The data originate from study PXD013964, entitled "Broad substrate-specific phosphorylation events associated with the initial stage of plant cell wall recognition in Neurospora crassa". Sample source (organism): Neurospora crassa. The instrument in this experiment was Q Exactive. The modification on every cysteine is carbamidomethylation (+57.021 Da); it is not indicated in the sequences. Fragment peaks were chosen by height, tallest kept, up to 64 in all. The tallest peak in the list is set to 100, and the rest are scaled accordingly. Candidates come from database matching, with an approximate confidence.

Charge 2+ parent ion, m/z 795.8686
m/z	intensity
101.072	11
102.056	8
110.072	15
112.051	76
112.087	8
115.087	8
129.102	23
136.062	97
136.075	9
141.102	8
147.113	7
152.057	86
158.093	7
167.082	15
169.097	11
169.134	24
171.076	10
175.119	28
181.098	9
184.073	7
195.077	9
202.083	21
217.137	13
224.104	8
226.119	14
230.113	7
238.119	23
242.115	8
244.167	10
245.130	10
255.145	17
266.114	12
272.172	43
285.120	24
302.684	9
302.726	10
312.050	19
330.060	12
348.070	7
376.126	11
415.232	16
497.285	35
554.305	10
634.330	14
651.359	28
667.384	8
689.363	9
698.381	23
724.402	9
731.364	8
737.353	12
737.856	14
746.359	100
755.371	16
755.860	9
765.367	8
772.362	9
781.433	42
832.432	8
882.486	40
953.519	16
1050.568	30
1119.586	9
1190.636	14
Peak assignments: [(175.119, "y1 +R"), (272.172, "y2 +P"), (497.285, "y4 +PQ"), (667.384, "y6 +GL"), (781.433, "y8 +GG"), (882.486, "y9 +T"), (953.519, "y10 +A"), (1050.568, "y11 +P"), (202.083, "b2 +NS"), (158.093, "y1-NH3"), (255.145, "y2-NH3"), (1119.586, "y12-H3PO4"), (1190.636, "y13-H3PO4"), (184.073, "b2-H2O"), (285.120, "b3-H2O"), (230.113, "internal ATG"), (101.072, "immonium Q"), (112.087, "immonium R-NH3")]
Top hit: NSTAS(ph)PATGGGLPQPR
Probability: 95%
Alternative assignments: none found
Intensity explained: 30%
Bonds covered: 9 of 15
Precursor neutral mass: 1589.723 Da
Residues whose order the peaks leave open: N1-S2, T3-S5, G11-L12, P13-Q14